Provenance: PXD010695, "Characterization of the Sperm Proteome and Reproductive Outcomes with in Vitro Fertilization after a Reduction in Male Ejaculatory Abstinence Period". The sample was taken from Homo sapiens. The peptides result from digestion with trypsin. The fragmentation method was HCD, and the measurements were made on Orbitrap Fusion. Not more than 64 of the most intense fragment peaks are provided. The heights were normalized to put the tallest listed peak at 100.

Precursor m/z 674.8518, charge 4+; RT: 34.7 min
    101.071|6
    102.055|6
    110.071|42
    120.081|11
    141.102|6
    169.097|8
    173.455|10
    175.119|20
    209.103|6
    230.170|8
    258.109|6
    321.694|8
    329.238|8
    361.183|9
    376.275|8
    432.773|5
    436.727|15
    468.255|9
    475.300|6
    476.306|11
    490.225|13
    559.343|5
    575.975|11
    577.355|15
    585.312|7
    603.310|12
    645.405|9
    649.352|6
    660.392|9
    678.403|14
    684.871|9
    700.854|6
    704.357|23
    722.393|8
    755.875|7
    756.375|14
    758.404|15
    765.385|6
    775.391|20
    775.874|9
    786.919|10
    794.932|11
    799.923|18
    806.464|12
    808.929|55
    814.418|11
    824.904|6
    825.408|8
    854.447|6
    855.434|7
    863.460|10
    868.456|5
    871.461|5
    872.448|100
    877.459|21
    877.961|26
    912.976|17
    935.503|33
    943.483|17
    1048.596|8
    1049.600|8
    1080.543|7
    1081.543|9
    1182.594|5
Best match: no confident match